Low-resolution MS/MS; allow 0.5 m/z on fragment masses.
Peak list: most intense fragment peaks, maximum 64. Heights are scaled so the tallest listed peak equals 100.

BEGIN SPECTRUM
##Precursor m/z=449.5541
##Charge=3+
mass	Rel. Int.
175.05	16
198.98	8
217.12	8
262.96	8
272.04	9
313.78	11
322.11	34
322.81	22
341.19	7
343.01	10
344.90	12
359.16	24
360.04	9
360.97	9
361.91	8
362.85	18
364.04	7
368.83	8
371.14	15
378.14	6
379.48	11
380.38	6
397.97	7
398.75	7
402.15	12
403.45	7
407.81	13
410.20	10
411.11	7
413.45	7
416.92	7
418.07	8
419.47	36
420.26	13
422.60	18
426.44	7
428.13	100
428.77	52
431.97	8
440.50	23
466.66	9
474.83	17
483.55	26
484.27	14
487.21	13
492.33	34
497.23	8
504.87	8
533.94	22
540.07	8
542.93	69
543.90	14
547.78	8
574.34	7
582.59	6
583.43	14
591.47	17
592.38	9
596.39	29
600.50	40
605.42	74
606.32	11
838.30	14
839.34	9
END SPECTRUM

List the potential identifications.
M[+15.9949]DTQPDRKPSR [secure]

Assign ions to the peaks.
* 428.13 = y7++
* 542.93 = y9++
* 600.50 = y10++
* 322.11 = y5++
* 492.33 = y8++
* 359.16 = y3
* 175.05 = y1
* 487.21 = y4
* 262.96 = b2
* 341.19 = y3-H2O

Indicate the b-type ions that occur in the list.
b2.

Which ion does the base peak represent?
m/z 428.13 is identified as y7++, representing the last 7 residues (PDRKPSR), charge 2+.